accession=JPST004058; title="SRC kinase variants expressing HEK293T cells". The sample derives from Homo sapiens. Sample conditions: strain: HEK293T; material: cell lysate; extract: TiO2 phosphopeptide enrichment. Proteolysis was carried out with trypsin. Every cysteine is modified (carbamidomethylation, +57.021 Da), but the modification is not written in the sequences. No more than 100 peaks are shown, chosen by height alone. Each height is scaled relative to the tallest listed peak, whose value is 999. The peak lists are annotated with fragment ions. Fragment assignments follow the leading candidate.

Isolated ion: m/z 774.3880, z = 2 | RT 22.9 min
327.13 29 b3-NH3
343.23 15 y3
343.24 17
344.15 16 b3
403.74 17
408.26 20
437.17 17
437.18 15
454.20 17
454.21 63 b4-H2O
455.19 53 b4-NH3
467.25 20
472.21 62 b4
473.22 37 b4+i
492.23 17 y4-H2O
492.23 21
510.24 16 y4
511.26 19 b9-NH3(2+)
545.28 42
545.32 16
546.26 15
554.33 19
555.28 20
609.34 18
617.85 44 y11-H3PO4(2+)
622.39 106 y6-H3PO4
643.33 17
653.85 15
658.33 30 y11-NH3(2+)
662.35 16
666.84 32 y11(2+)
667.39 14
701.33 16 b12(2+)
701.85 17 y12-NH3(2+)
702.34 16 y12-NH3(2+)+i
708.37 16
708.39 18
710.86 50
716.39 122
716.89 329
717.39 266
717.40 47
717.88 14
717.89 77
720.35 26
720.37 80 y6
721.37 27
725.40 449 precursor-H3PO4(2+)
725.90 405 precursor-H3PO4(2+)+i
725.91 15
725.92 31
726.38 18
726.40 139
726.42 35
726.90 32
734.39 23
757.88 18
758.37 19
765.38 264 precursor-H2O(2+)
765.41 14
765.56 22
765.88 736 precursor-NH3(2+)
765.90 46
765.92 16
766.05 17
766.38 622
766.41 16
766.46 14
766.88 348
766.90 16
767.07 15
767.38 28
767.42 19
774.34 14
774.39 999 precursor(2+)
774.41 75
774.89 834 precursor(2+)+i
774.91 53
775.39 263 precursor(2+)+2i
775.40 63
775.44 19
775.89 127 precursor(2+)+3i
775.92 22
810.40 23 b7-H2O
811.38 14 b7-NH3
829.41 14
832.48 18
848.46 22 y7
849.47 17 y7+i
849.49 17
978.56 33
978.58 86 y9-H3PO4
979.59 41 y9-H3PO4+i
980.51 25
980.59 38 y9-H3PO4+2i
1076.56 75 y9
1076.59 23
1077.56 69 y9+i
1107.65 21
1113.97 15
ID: QSQQPMKPIS(ph)PVK 99%
Molecular formula: C64H111N18O22PS; Calculated mass: 1546.7579 Da; Source protein: TP53-binding protein 1 (TP53BP1, Q12888); Residues: 1085-1097